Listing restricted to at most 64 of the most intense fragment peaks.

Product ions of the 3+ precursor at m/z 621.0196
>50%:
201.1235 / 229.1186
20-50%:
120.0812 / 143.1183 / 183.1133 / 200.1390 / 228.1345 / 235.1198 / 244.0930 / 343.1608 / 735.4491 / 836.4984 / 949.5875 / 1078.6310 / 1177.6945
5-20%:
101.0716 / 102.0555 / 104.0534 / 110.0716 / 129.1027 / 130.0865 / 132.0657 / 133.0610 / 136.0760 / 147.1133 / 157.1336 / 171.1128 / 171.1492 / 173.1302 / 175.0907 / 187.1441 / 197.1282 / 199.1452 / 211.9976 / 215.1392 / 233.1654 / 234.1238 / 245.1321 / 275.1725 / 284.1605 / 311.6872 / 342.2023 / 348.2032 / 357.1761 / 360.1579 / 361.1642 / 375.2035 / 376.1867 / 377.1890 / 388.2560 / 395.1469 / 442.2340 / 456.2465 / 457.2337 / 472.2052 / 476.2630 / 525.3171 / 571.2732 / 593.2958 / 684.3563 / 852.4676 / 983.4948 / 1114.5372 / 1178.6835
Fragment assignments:
101.0716: imm(Q)
102.0555: imm(E)
110.0716: imm(H)
129.1027: y1-H2O
130.0865: y1-NH3
147.1133: y1
201.1235: a2
229.1186: b2
275.1725: y2
311.6872: y5(2+)
342.2023: b3
343.1608: int DQV
348.2032: int LPH
357.1761: int LDQ
388.2560: y3
456.2465: int LDQV
457.2337: b4
472.2052: int DLDQ
476.2630: int PHLQ
525.3171: y4
684.3563: b6
735.4491: y6
836.4984: y7
949.5875: y8
1078.6310: y9
1177.6945: y10
Match: LDLDQVVELTLPHLQK 0.99
Elemental formula: C84H141N21O26
Mass error: +0.7 ppm
Matched intensity: 51%
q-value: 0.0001
Precursor neutral mass: 1860.037 Da
Stretches of unproven order: L1-D2, Q5-V6

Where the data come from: Taxonomy: Bacillus subtilis subsp. subtilis str. 168. The sample: strain: 168. Proteins were digested with trypsin. Instrument of acquisition: Q Exactive.